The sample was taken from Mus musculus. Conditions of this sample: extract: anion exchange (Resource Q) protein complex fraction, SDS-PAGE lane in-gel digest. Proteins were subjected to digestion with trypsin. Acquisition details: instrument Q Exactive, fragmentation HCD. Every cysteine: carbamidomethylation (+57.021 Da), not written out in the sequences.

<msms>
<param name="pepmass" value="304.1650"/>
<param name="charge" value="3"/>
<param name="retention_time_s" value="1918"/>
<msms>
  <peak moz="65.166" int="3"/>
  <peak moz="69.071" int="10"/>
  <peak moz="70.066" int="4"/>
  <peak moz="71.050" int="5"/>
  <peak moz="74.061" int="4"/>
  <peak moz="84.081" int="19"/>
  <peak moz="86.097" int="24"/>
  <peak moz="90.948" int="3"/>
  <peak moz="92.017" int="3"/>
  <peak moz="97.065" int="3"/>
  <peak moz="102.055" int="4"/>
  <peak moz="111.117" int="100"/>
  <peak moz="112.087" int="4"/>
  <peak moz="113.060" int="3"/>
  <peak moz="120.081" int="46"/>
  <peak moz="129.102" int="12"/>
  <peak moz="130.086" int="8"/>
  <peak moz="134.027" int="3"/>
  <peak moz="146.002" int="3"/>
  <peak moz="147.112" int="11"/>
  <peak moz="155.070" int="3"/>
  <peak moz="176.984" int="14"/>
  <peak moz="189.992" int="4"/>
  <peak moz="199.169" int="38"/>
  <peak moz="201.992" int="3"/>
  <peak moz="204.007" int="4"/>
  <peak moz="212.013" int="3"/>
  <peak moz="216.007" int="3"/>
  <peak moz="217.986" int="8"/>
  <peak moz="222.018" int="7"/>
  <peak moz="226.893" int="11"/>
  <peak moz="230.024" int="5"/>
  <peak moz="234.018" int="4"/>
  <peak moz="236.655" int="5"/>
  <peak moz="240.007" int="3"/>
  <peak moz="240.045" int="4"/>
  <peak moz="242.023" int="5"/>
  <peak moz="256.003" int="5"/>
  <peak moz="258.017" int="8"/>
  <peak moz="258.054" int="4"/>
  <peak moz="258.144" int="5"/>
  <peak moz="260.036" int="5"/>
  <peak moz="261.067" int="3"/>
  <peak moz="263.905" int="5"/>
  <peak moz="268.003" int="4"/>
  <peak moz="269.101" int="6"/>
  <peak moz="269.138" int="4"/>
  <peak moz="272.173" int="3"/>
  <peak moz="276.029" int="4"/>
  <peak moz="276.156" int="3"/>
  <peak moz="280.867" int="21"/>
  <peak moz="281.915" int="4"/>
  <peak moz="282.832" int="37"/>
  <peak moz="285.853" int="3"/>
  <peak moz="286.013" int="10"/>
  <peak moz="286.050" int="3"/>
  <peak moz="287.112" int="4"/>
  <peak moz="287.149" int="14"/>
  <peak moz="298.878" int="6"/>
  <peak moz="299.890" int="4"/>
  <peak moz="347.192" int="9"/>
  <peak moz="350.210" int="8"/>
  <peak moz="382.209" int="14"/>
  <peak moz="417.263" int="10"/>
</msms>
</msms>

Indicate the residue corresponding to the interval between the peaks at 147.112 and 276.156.
The residue matching the gap of 129.044 is glutamate (E), residue mass 129.043.

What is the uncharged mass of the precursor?
909.473 Da; that is (m/z − 1.00728) times 3.

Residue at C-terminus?
Residue: lysine (K).

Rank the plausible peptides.
FRLM[+15.9949]AEK (firm)

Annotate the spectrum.
147.112 = y1, 74.061 = y1(2+), 276.156 = y2, 347.192 = y3, 382.209 = y6(2+), 417.263 = b3, 129.102 = y1-H2O, 130.086 = y1-NH3, 258.144 = y2-H2O, 350.210 = y6-CH4SO(2+), 287.149 = b2-NH3, 282.832 = prec-CH4SO(3+), 84.081 = imm K-NH3, 86.097 = imm L/I, 102.055 = imm E, 112.087 = imm R-NH3, 120.081 = imm F

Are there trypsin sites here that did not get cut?
Yes, 1; the enzyme did not cut after R2.

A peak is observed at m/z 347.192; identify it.
m/z 347.192 is labelled y3, which refers to the last 3 residues (AEK), charge 1+.